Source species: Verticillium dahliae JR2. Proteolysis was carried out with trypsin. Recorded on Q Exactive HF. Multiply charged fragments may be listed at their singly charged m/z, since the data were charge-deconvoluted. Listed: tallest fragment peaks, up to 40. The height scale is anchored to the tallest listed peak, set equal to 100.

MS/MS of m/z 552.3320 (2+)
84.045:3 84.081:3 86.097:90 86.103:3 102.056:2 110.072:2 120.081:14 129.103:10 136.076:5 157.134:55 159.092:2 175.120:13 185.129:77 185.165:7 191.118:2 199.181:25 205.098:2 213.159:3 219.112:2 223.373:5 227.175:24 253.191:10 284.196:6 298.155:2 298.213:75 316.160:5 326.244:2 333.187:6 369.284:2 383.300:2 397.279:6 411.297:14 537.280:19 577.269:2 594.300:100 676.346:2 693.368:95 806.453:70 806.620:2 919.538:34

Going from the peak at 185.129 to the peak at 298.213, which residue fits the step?
Here the gap is 113.084, a match for leucine or isoleucine (L/I) with its residue mass of 113.084.

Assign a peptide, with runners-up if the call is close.
AIILVGGFGTR
Confidence in the match: 99%

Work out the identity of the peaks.
175.120	y1
333.187	y3
537.280	y5
594.300	y6
693.368	y7
806.453	y8
919.538	y9
185.129	b2
298.213	b3
411.297	b4
316.160	y3-17
577.269	y6-17
676.346	y7-17
157.134	a2
383.300	a4
185.165	internal-LV-28
199.181	internal-II-28
205.098	internal-GF
213.159	internal-LV
227.175	internal-II
326.244	internal-ILV
86.097	Imm-L/I
120.081	Imm-F

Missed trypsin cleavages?
The peptide contains none.